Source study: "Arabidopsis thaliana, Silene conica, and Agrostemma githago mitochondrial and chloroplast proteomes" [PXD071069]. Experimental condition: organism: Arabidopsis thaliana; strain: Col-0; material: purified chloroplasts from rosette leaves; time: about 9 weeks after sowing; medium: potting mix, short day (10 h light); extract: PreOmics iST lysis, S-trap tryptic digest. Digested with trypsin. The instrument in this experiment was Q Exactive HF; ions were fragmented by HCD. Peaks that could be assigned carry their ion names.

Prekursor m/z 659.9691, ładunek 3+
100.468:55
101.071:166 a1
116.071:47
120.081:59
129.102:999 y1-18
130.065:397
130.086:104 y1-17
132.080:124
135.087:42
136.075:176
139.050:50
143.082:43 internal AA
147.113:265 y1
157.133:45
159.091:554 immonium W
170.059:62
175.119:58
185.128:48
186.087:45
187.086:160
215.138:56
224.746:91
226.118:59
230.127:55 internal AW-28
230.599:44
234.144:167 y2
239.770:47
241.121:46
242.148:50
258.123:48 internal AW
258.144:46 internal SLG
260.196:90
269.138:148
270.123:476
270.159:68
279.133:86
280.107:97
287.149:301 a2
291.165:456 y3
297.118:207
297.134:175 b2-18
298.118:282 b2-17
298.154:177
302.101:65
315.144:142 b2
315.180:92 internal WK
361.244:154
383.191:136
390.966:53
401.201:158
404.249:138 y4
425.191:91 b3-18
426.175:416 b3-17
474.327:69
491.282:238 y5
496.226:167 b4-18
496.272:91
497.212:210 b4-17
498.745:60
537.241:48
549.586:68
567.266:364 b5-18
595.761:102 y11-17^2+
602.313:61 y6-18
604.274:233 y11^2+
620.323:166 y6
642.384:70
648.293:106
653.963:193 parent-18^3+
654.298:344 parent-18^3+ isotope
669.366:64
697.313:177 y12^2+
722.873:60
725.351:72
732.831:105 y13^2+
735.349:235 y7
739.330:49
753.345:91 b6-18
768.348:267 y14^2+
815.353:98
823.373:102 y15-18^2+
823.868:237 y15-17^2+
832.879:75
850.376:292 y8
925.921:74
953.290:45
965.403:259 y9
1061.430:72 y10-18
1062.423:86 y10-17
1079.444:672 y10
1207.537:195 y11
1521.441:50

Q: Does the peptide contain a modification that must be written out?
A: No.

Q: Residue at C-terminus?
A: Lysine (K).

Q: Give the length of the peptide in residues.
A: It contains 17 residues.

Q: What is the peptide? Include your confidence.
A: QWQAAWKNDDDESLGSK
Certainty: 99%
Next best: none

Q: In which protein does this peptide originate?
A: Light-harvesting complex-like protein 3 isotype 1, chloroplastic (LIL3.1, Q9SYX1, Arabidopsis thaliana), residues 244 to 260 (not unique: other genes encoding it, 1).